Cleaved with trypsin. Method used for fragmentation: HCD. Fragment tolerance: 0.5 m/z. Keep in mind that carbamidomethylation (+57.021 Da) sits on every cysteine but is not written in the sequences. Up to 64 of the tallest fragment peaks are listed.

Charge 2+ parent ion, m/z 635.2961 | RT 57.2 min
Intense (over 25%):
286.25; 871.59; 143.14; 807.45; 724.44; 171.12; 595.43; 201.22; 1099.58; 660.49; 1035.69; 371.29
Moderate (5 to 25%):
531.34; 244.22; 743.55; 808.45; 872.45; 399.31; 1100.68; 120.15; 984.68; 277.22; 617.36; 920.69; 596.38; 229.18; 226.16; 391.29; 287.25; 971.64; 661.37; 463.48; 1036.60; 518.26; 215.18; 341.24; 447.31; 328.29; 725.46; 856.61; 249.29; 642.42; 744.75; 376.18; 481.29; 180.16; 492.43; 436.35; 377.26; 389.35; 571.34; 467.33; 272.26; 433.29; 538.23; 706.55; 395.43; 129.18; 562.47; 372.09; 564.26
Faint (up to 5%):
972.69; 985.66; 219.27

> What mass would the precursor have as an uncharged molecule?
Neutral mass: 1268.578 Da; formula: (m/z − 1.00728) × 2.

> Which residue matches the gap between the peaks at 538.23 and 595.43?
Between the peaks lies a gap of 57.20, matching glycine (G), for which the residue mass is 57.02.

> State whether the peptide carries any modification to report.
Yes, as follows: oxidation on M8 and oxidation on M9.

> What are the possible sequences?
1. AVDIFEGM[+15.9949]M[+15.9949]PK, near certain

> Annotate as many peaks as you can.
mz,ion
120.15,imm. F
129.18,y1-H2O
143.14,a2
171.12,b2
226.16,y2-H2O
244.22,y2
286.25,b3
371.29,a4
391.29,y3
399.31,b4
436.35,y7^2
538.23,y4
595.43,y5
596.38,y5 13C
724.44,y6
725.46,y6 13C
871.59,y7
872.45,y7 13C
984.68,y8
985.66,y8 13C
1099.58,y9
1100.68,y9 13C